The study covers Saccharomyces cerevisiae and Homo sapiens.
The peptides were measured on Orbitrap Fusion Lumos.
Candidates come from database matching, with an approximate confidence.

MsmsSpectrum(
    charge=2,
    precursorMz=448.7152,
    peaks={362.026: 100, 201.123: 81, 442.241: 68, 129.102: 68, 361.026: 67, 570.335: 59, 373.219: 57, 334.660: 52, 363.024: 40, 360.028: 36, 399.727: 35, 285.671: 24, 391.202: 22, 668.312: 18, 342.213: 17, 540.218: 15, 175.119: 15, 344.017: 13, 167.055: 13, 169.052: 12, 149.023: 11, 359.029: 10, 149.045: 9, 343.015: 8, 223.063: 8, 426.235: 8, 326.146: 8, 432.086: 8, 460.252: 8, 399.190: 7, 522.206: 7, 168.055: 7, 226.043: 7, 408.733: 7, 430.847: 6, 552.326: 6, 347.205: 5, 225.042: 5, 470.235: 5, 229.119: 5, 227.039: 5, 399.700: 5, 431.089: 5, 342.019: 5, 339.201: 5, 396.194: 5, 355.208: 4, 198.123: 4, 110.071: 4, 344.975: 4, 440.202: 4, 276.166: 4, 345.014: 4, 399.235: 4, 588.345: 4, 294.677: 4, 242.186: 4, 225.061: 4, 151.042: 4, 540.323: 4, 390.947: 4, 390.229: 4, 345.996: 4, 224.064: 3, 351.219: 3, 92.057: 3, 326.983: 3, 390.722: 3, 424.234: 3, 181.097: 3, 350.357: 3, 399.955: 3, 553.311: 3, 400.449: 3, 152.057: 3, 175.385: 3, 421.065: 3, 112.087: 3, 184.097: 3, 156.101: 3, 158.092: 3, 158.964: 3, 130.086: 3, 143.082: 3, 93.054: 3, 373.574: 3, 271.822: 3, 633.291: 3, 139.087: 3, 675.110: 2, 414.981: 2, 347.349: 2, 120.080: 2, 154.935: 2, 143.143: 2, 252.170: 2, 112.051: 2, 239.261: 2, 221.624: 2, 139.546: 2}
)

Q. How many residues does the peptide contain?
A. Its length is 7 residues.

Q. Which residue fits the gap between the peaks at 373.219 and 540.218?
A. The step is 166.999; serine (S) with phosphorylation has residue mass 166.998 and matches it.

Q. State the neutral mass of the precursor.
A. With 1.00728 as the proton mass, (m/z − 1.00728) × 2 = 895.416 Da.

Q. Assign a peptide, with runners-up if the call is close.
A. DIKS(ph)PTR
Posterior probability: 0.99

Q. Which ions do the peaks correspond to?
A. 175.119 y1 | 276.166 y2 | 373.219 y3 | 540.218 y4 | 668.312 y5 | 334.660 y5(2+) | 391.202 y6(2+) | 229.119 b2 | 158.092 y1-17 | 355.208 y3-18 | 442.241 y4-98 | 522.206 y4-18 | 221.624 y4-98(2+) | 570.335 y5-98 | 285.671 y5-98(2+) | 326.146 y5-17(2+) | 342.213 y6-98(2+) | 339.201 b3-18 | 426.235 b4-98 | 201.123 a2 | 399.727 prec-98(2+) | 440.202 prec-17(2+) | 242.186 internal IK | 112.087 imm. R-17

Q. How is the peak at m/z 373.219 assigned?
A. m/z: 373.219 | Ion: y3 | Description: the last 3 residues (PTR), charge 1+

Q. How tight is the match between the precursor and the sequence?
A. Calculation gives m/z 448.7155, hence an error of -0.7 ppm.